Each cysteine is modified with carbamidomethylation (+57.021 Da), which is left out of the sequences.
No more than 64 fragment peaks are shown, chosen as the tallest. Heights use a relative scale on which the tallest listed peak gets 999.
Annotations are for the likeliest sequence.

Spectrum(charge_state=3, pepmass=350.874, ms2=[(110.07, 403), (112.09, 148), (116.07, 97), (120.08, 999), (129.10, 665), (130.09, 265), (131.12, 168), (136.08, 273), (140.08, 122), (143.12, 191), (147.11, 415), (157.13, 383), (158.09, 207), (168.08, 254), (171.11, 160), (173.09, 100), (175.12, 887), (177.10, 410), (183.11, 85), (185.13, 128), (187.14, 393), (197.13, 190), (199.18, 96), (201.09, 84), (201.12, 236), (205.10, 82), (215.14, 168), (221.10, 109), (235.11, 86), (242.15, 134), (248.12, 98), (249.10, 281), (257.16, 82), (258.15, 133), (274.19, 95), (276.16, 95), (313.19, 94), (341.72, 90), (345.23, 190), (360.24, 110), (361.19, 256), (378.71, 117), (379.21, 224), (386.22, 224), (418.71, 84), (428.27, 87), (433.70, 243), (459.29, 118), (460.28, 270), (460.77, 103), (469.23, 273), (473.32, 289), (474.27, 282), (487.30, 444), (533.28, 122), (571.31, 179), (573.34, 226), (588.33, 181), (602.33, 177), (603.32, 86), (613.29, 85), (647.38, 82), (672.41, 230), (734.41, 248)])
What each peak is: y1 +R = 175.12; y2 +V = 274.19; y3 +A = 345.23; y4 +E = 474.27; y5 +V = 573.34; y6 +V = 672.41; b2 +IQ = 242.15; b3 +H = 379.21; y1-NH3 = 158.09; y2-NH3 = 257.16; imm. H = 110.07; imm. R-NH3 = 112.09
Putative peptide: IQHVVEAVR - 99%
PTMs: none
Molecular formula: C46H79N15O13
Calculated mass: 1049.5982 Da
Bond coverage: 7 of 8
Protein's organism: Homo sapiens
Precursor neutral mass: 1049.600 Da

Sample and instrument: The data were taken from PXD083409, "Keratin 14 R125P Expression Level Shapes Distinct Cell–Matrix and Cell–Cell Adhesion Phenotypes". The sample material stems from Homo sapiens. The digesting enzyme was trypsin. The instrument in this experiment was Q Exactive HF.